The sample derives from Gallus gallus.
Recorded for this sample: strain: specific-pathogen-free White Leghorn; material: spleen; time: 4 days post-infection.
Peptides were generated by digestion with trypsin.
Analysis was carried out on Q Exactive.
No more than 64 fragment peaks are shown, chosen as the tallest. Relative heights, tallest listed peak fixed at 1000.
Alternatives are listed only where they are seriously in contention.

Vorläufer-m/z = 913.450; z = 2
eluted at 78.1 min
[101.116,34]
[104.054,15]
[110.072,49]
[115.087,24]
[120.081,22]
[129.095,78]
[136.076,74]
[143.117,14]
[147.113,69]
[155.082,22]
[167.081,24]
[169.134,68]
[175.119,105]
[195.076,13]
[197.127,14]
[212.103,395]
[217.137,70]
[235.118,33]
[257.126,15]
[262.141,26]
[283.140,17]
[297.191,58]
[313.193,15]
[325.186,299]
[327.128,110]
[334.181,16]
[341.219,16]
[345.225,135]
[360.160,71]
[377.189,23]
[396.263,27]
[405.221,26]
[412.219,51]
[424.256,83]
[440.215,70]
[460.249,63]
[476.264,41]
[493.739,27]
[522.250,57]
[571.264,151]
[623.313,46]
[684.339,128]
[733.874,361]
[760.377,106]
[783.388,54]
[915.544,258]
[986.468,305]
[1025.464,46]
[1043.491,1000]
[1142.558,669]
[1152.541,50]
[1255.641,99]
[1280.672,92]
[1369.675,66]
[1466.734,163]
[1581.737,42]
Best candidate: IMDPNIVGPEHYDVAR (confidence 99%)
Mods: none | Molecular formula: C80H124N22O25S | Theoretical neutral mass: 1824.8829 Da | Explained intensity: 79% | Bond coverage: 11 of 15 | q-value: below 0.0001 | Neutral mass: 1824.885 Da | Order not shown by the fragments: I1-D3, P9-E10, V14-A15
Annotation:
104.054,imm M
110.072,imm H
136.076,imm Y
155.082,int. GP
175.119,y1
212.103,int. PN
217.137,a2
325.186,int. PNI
327.128,int. DPN
345.225,y3
360.160,b3
424.256,int. PNIV
440.215,int. DPNI
460.249,y4
493.739,y8²⁺
522.250,y9²⁺
571.264,b5
623.313,y5
684.339,b6
733.874,y13²⁺
760.377,y6
986.468,y8
1043.491,y9
1142.558,y10
1255.641,y11
1369.675,y12
1466.734,y13